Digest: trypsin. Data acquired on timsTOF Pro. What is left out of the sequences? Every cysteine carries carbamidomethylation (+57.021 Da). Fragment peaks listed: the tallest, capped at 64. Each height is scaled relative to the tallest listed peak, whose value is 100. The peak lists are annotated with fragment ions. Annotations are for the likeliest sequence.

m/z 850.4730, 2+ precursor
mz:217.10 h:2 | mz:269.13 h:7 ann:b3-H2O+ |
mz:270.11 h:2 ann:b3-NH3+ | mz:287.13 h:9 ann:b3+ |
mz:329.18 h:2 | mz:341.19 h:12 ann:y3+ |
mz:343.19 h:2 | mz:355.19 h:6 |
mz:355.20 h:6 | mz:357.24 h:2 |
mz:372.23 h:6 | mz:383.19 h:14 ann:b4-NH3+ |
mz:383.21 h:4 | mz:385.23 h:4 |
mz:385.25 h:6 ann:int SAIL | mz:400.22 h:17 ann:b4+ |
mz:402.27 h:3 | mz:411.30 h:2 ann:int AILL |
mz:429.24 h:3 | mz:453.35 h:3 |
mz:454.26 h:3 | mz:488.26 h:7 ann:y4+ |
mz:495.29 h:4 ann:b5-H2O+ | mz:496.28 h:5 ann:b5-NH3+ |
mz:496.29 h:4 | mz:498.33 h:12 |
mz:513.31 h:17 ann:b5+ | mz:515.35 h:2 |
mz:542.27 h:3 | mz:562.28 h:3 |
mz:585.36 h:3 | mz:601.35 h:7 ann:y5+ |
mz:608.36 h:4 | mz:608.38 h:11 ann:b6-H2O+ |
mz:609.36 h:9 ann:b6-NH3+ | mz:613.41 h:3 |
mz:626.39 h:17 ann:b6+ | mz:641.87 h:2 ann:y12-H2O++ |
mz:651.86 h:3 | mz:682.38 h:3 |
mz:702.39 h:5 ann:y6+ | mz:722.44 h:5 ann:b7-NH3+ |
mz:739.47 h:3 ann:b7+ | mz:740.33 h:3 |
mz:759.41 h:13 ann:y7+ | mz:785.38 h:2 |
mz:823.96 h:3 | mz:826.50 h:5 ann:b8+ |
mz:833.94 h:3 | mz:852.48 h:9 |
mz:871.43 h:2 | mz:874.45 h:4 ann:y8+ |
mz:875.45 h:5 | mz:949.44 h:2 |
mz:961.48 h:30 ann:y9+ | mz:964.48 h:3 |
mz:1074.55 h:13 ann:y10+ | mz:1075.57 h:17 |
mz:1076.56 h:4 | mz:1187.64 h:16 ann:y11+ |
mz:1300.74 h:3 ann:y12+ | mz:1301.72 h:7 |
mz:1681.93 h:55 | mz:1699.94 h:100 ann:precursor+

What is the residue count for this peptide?
16 residues long.

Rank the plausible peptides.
{"QSAILLLSDGTIFHGK": 0.99}

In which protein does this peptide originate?
Carbamoyl phosphate synthase small chain (carA, A0A1M5L6Y3), residues 7 to 22.

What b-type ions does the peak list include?
b3, b4, b5, b6, b7 and b8.